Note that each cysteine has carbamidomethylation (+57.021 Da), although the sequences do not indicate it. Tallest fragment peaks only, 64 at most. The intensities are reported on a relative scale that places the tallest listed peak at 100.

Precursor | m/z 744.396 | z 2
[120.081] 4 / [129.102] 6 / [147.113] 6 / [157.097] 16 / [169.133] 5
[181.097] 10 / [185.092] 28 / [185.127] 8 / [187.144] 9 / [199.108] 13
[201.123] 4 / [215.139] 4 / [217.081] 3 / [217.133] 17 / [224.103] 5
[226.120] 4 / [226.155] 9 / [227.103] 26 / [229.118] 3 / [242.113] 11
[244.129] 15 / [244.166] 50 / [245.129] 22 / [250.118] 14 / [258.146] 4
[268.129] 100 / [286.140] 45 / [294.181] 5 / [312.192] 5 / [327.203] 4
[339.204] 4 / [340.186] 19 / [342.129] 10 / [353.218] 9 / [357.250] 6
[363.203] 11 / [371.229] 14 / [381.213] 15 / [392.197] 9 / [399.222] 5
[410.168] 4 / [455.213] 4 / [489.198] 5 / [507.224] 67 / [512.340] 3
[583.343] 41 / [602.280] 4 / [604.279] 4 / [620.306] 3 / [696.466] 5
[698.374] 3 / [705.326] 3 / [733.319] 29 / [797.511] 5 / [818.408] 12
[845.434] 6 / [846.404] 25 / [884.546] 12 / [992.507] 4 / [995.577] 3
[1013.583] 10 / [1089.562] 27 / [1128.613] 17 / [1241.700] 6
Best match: SPTIPFFDPQ[Deamidated]IPK, 0.99
PTMs: deamidation on Q10
Chemical formula: C72H106N14O20
Monoisotopic mass: 1486.7708 Da
Intensity explained: 75%
Bonds covered: 10 of 12
Source protein: Beta-casein (CSN2, P05814)
Position in protein: 120-132
Species: Homo sapiens
Peak assignments: imm F (120.081), y_1-H2O (129.102), y_1 (147.113), a_2 (157.097), PT-H2O internal (181.097), b_2 (185.092), TI-CO internal (187.144), PT internal (199.108), TI internal (215.139), PF-CO internal (217.133), y_2-H2O (226.155), PQ[Deamidated] internal (227.103), y_2 (244.166), PF internal (245.129), a_3 (258.146), b_3-H2O (268.129), b_3 (286.140), PTI-H2O internal (294.181), PTI internal (312.192), PQ[Deamidated]I internal (340.186), DPQ[Deamidated] internal (342.129), y_3 (357.250), a_4 (371.229), b_4-H2O (381.213), PFF internal (392.197), b_4 (399.222), FFD internal (410.168), DPQ[Deamidated]I internal (455.213), FDPQ[Deamidated] internal (489.198), PFFD internal (507.224), y_5 (583.343), PFFDP internal (604.279), y_6 (698.374), PFFDPQ[Deamidated] internal (733.319), y_7 (845.434), y_8 (992.507), y_9 (1089.562)

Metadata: Organism(s): Homo sapiens. Proteolysis: trypsin. Which fragmentation method? HCD.